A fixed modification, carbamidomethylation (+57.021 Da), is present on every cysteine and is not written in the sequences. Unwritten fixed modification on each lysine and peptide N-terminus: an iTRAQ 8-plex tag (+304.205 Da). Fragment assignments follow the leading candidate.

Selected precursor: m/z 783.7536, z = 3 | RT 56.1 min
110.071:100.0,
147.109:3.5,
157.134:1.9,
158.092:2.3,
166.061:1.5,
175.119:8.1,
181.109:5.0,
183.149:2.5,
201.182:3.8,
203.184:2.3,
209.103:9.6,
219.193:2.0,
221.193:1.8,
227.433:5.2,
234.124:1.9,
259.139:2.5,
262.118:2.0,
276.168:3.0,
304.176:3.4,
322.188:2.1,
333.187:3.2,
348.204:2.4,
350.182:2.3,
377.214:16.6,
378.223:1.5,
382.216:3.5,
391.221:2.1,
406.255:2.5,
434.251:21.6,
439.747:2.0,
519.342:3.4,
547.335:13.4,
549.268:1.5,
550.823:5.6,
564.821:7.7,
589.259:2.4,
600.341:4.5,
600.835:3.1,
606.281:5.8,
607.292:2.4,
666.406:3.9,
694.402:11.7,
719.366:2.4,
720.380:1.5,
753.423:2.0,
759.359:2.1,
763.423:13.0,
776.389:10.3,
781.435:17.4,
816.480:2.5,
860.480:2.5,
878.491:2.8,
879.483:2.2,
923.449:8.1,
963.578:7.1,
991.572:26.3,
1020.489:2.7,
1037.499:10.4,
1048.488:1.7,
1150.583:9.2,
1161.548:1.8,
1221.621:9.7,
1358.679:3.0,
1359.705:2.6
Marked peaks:
m/z 110.071: imm. H
m/z 991.572: b6
m/z 434.251: b1
m/z 781.435: b4
m/z 377.214: y3
m/z 547.335: b2
m/z 763.423: b4-H2O
m/z 694.402: b3
m/z 1037.499: y10
m/z 776.389: y8
m/z 1221.621: y12
m/z 209.103: internal HA
m/z 1150.583: y11
m/z 923.449: y9
m/z 175.119: y1
m/z 564.821: b7 2+
m/z 963.578: a6
m/z 606.281: y6
m/z 181.109: internal HA-CO
m/z 600.341: b8 2+
m/z 666.406: a3
m/z 519.342: a2
m/z 1358.679: y13
m/z 276.168: y2
m/z 878.491: b5
m/z 1020.489: y10-NH3
m/z 860.480: b5-H2O
m/z 406.255: a1
m/z 259.139: y2-NH3
m/z 589.259: y6-NH3
m/z 348.204: internal PLH
m/z 719.366: y7
m/z 158.092: y1-NH3
m/z 759.359: y8-NH3
m/z 322.188: internal LHA
m/z 262.118: internal NF
m/z 234.124: internal NF-CO
m/z 549.268: y5
Best candidate: ELFSPLHALNFGIGGDTTR (prob. 0.99)
Formula: C99[13C]7H165N28[15N]O31 | Monoisotopic mass: 2348.2431 Da | Mass error: -1.8 ppm | Intensity explained: 84% | Cleavages seen: 17 of 18 | Organism: Capra hircus | Precursor neutral mass: 2348.239 Da

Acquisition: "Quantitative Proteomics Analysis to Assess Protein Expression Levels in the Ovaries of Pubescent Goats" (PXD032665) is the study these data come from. Taxon: Capra hircus. The protease used was trypsin. Acquisition was done on Q Exactive HF.